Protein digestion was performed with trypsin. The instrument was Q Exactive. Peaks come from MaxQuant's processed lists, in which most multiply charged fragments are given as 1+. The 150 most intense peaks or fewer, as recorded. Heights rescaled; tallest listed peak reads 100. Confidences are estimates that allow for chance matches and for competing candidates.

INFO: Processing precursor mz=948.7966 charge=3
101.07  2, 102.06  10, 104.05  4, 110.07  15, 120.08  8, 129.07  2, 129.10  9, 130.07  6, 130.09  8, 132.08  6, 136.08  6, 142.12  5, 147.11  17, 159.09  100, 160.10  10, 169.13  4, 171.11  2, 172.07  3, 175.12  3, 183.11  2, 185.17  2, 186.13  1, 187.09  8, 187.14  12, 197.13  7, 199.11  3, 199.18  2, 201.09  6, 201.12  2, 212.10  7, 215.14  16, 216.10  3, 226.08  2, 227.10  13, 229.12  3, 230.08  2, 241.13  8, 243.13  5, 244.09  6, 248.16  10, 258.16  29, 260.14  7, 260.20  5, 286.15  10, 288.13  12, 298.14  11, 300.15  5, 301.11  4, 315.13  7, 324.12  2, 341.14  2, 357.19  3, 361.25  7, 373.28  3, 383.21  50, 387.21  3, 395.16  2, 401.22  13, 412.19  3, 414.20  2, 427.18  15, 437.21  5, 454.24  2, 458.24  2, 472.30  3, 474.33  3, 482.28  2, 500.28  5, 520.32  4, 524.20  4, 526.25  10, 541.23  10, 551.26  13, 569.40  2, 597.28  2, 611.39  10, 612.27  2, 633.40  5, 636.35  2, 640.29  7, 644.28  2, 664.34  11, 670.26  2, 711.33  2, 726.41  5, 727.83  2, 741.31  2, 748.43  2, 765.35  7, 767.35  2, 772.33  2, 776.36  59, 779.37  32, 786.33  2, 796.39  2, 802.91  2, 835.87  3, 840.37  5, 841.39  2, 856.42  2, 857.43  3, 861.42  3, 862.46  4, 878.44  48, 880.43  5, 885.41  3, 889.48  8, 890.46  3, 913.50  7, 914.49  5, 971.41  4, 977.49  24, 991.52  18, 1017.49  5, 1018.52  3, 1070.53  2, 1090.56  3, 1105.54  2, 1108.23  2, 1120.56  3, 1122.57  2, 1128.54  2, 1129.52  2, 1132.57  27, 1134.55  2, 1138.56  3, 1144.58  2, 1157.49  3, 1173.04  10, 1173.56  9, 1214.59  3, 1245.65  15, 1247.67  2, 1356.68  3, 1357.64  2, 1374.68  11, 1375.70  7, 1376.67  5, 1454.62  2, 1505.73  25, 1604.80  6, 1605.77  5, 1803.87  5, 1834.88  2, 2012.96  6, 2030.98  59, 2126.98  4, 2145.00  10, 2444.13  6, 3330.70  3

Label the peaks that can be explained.
147.11 -> y1 +K | 248.16 -> y2 +T | 361.25 -> y3 +L | 474.33 -> y4 +L | 611.39 -> y5 +H | 726.41 -> y6 +D | 889.48 -> y7 +Y | 1018.52 -> y8 +E | 1132.57 -> y9 +N | 1245.65 -> y10 +I | 1374.68 -> y11 +E | 1505.73 -> y12 +M | 1604.80 -> y13 +V | 802.91 -> y13^2+ | 2030.98 -> y17 | 2145.00 -> y18 +N | 1173.04 -> y20^2+ +AE | 215.14 -> b2 +LT | 401.22 -> b3 +W | 500.28 -> b4 +V | 129.10 -> y1-H2O | 130.09 -> y1-NH3 | 1356.68 -> y11-H2O | 2012.96 -> y17-H2O | 1128.54 -> y19-H2O^2+ | 197.13 -> b2-H2O | 383.21 -> b3-H2O | 482.28 -> b4-H2O | 187.14 -> a2 | 472.30 -> a4 | 171.11 -> int(VA) | 199.11 -> int(PE-CO) | 201.09 -> int(AE) | 201.12 -> int(EV-CO) | 212.10 -> int(NP) | 216.10 -> int(EN-CO) | 226.08 -> int(EN-H2O) | 227.10 -> int(PE) | 229.12 -> int(EV) | 243.13 -> int(EI) | 244.09 -> int(EN) | 258.16 -> int(WV-CO) | 260.14 -> int(TW-CO) | 286.15 -> int(WV) | 288.13 -> int(TW) | 298.14 -> int(PEA) | 300.15 -> int(VAE) | 315.13 -> int(AEN) | 341.14 -> int(ENP) | 357.19 -> int(WVA) | 387.21 -> int(TWV) | 412.19 -> int(AENP) | 414.20 -> int(VAEN) | 427.18 -> int(PEAE) | 458.24 -> int(TWVA) | 526.25 -> int(PEAEV) | 102.06 -> imm E | 104.05 -> imm M | 110.07 -> imm H | 136.08 -> imm Y | 159.09 -> imm W | 160.10 -> imm W isotope

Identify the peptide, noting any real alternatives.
{"LTWVAENPEAEVMEINEYDHLLTK": "99%"}

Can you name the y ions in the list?
y1, y2, y3, y4, y5, y6, y7, y8, y9, y10, y11, y12, y13, y17, y18 and y20.